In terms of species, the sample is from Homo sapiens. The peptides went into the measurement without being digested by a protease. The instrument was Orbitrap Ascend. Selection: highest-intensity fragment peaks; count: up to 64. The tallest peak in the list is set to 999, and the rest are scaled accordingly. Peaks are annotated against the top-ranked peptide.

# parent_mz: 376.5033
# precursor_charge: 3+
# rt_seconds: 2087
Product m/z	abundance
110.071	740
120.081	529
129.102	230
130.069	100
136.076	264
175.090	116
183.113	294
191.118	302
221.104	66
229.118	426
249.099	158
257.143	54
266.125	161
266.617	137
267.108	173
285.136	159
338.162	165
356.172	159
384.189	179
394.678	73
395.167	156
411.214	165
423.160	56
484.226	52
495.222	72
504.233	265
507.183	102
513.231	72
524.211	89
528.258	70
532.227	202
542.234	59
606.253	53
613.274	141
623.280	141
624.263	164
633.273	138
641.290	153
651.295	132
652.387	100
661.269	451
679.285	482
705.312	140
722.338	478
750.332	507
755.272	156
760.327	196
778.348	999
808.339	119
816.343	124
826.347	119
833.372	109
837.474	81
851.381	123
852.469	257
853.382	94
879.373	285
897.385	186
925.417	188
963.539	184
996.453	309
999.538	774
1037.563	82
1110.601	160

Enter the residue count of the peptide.
Its length is 9 residues.

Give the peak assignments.
y3 at 384.189 | y4 at 513.231 | y5 at 641.290 | y6 at 778.348 | y7 at 925.417 | y8 at 996.453 | y2-18 at 229.118 | y4-18 at 495.222 | y5-18 at 623.280 | y5-17 at 624.263 | a2 at 175.090 | AFH internal at 356.172 | HQE internal at 395.167 | QEHE internal at 524.211 | HQEH internal at 532.227 | FHQE internal at 542.234 | imm. H at 110.071 | imm. F at 120.081

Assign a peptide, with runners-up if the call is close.
MAFHQEHEV - 0.99

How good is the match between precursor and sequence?
With a calculated m/z of 376.5028, the error comes to +1.3 ppm.

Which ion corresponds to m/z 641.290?
The peak at m/z 641.290 is the ion y5, which here means the last 5 residues (QEHEV), charge 1+.